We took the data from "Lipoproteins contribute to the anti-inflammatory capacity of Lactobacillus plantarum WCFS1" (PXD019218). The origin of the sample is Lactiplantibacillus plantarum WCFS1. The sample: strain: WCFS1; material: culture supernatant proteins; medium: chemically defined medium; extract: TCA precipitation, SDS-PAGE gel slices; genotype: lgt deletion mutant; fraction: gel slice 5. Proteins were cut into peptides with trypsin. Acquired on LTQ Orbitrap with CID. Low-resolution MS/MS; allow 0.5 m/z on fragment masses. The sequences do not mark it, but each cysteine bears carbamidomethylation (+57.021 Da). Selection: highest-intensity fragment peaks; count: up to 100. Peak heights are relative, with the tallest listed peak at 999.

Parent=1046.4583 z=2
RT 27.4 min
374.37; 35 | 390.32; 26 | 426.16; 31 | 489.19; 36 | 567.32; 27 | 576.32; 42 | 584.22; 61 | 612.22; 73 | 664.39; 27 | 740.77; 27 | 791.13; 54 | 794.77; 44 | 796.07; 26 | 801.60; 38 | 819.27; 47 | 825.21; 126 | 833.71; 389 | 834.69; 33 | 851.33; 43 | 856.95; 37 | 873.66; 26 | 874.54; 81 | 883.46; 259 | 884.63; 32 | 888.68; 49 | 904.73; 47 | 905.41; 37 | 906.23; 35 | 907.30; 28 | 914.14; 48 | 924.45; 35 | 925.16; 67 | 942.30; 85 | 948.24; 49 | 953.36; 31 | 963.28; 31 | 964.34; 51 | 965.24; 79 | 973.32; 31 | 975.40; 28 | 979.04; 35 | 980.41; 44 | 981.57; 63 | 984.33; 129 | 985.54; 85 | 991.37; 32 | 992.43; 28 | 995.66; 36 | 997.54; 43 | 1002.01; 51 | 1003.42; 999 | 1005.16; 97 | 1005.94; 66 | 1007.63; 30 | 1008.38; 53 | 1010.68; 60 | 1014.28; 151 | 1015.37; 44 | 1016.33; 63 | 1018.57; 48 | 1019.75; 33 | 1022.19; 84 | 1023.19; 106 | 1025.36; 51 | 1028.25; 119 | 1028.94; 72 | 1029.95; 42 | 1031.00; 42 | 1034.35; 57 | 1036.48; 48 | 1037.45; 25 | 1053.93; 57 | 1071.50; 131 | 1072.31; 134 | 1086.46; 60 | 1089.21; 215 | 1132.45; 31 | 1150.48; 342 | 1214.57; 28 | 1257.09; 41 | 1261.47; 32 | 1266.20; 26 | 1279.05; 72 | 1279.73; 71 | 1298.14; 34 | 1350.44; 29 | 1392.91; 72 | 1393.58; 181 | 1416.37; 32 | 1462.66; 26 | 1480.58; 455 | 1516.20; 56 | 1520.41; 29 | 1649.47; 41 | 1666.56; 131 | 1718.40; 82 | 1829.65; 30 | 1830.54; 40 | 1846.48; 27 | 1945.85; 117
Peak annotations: -
Suggested sequence: no peptide assigned
Precursor neutral mass: 2090.902 Da